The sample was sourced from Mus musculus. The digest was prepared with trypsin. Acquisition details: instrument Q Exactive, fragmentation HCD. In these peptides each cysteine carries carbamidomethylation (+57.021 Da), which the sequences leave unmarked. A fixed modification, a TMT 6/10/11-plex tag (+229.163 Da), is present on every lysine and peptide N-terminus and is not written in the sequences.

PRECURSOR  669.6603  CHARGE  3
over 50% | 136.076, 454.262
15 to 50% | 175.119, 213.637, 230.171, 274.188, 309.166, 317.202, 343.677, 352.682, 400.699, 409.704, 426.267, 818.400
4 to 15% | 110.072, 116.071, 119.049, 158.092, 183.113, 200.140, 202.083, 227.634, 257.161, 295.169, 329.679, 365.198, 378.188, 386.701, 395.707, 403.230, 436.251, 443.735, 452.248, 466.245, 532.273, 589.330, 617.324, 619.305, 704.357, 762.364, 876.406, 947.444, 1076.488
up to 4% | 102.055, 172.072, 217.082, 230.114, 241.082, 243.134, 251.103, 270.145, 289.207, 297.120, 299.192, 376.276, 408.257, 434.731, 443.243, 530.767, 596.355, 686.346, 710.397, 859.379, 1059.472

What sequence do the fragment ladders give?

With m/z 669.6603 and charge 3+, the precursor has a neutral mass of 2005.959 Da.

Reading from the C-terminal end, the y series starts at water plus a proton (19.018):
y1 175.119: +156.101 = R
y2 274.188: +99.069 = V
y3 403.230: +129.042 = E
y4 532.273: +129.043 = E
y5 619.305: +87.032 = S
y6 762.364: +143.059 = E(+14.02)
y7 876.406: +114.042 = N
y8 947.444: +71.038 = A
y9 1076.488: +129.044 = E
From the last y ion to the whole peptide (MH+): 930.48 = a stretch of undetermined residues

b series (read from the N-terminus; start 1.007, a proton):
b1 317.202: +316.195 = S with the terminal +229.16
b2 454.262: +137.060 = H
b3 617.324: +163.062 = Y
b4 704.357: +87.033 = S
b5 818.400: +114.043 = N

Between the cleavages of b 818.400 and y 1076.488, by the precursor mass: 113.09 = L/I

Matched to SHYSNIEANE(me)SEEVR, 2005.954 Da calc. Note that the steps do not separate L from I.

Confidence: very likely, 90%
Peak identities: 102.055 E immonium | 110.072 H immonium | 136.076 Y immonium | 158.092 y1-NH3 | 175.119 y1 | 202.083 int(SN) | 217.082 int(SE) | 227.634 b2²⁺ | 230.171 tag ion | 243.134 int(IE) | 251.103 int(YS) | 257.161 y2-NH3 | 274.188 y2 | 289.207 a1 | 309.166 b3²⁺ | 317.202 b1 | 343.677 b4-H2O²⁺ | 352.682 b4²⁺ | 400.699 b5-H2O²⁺ | 403.230 y3 | 409.704 b5²⁺ | 426.267 a2 | 436.251 b2-H2O | 454.262 b2 | 466.245 b6²⁺ | 530.767 b7²⁺ | 532.273 y4 | 589.330 a3 | 617.324 b3 | 619.305 y5 | 686.346 b4-H2O | 704.357 b4 | 762.364 y6 | 818.400 b5 | 859.379 y7-NH3 | 876.406 y7 | 947.444 y8 | 1076.488 y9